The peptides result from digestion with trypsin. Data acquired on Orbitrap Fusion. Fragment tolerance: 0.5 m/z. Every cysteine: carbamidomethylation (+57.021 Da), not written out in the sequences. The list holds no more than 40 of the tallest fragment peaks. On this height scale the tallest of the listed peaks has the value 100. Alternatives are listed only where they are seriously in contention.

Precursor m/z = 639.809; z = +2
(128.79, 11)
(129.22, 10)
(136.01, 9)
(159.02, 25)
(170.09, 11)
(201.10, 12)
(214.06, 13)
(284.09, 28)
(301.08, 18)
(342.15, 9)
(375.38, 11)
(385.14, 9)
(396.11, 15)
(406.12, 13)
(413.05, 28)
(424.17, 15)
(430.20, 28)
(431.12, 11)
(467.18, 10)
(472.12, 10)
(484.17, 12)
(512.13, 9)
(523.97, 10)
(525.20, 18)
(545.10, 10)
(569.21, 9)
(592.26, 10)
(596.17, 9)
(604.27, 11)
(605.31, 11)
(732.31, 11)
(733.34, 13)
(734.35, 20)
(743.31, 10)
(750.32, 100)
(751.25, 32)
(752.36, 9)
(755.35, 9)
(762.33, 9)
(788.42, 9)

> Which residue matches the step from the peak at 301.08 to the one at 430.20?
Measured gap 129.12 versus residue mass 129.04: a match to glutamate (E).

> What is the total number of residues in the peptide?
11 residues in total.

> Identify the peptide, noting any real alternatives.
WNEVPGATNYK (confidence 99%)

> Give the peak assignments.
y7: 750.32
y7 M+1: 751.25
b3: 430.20
b2-17: 284.09
b3-17: 413.05
b2: 301.08
y4: 525.20
y3: 424.17
y3-18: 406.12
y7-17: 733.34
b3 M+1: 431.12
y7-18: 732.31
y5: 596.17
b4-17: 512.13
Y immonium: 136.01

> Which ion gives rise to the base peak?
Ion y7 is the peak at m/z 750.32: the last 7 residues (PGATNYK), charge 1+.